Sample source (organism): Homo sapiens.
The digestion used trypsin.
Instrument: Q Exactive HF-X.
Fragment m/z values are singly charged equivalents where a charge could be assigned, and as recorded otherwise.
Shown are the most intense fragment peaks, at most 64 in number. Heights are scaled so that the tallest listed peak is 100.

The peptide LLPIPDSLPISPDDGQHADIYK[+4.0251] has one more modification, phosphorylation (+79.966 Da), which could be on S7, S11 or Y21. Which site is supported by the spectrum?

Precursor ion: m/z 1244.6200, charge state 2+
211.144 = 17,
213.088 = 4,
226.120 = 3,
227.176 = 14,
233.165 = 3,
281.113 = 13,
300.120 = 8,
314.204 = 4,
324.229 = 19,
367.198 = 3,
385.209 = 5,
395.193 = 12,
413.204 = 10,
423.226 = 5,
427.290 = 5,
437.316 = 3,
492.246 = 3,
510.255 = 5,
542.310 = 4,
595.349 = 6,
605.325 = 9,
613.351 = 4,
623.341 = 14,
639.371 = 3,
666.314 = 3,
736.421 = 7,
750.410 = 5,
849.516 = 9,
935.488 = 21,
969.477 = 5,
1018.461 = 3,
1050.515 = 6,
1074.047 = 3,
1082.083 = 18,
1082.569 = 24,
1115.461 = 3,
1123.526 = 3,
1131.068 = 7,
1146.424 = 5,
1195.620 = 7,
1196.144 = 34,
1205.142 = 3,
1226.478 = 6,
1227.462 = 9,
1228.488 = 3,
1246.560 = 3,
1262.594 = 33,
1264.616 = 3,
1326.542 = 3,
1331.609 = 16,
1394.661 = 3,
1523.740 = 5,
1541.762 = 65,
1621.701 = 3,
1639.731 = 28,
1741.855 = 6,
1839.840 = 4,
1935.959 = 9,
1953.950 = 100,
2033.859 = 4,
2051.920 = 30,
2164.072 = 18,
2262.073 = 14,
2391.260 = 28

The observation of b7 at 736.421, b8 at 849.516 and y14 at 1639.731 is consistent with S11 and inconsistent with S7. The fragment evidence, y8 at 935.488, y9 at 1050.515 and y11 at 1262.594, agrees with S11 but not with Y21. The modification is placed on S11, which gives LLPIPDSLPIS[+79.9663]PDDGQHADIYK[+4.0251].

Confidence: high, 99%
Matched peaks: 1953.950 y18-H3PO4, 1541.762 y14-H3PO4, 1262.594 y11, 2051.920 y18, 1639.731 y14, 935.488 y8, 324.229 b3, 2164.072 y20-H3PO4, 211.144 internal LP, 1331.609 y12-H3PO4, 227.176 b2, 2262.073 y20, 623.341 internal PIPDSL, 413.204 internal IPDS, 849.516 b8, 300.120 internal PDS, 1195.620 p-H3PO4^2, 736.421 b7, 1741.855 y16-H3PO4, 595.349 y5-H2O, 1050.515 y9, 510.255 internal PIPDS, 427.290 y3, 750.410 y6, 423.226 internal PIPD, 213.088 internal PD, 314.204 y2, 613.351 y5, 542.310 y4, 1839.840 y16, 1621.701 y14-H2O, 437.316 b4, 666.314 y12-H3PO4^2